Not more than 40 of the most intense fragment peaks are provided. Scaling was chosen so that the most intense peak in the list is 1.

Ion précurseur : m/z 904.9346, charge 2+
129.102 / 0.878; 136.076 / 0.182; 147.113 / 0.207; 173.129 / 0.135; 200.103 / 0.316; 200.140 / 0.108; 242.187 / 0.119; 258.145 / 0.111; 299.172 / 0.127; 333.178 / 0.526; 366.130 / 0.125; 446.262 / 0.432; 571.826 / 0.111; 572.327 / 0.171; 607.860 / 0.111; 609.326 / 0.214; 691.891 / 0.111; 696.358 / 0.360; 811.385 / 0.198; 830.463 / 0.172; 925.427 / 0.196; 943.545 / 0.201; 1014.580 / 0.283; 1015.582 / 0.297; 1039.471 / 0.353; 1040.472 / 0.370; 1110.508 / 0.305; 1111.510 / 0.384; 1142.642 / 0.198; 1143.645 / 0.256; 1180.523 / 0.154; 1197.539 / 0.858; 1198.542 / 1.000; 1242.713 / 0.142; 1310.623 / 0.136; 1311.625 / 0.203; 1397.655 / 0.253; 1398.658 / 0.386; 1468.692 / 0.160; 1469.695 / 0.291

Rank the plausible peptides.
[+42.0106]-AQVASISANNDSYIGEK, probability 99%

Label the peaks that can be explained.
  129.102 y1-H2O
  136.076 imm. Y
  147.113 y1
  258.145 y2-H2O
  299.172 QVA internal
  333.178 y3
  366.130 DSY internal
  446.262 y4
  609.326 y5
  696.358 y6
  811.385 y7
  925.427 y8
  1039.471 y9
  1040.472 y9 iso1
  1110.508 y10
  1111.510 y10 iso1
  1180.523 y11-NH3
  1197.539 y11
  1198.542 y11 iso1
  1310.623 y12
  1311.625 y12 iso1
  1397.655 y13
  1398.658 y13 iso1
  1468.692 y14

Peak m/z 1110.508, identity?
The peak at m/z 1110.508 is the ion y10, which here means the last 10 residues (ANNDSYIGEK), charge 1+.

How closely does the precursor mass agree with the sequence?
The theoretical value, m/z 904.9367, yields a relative error of -2.3 ppm.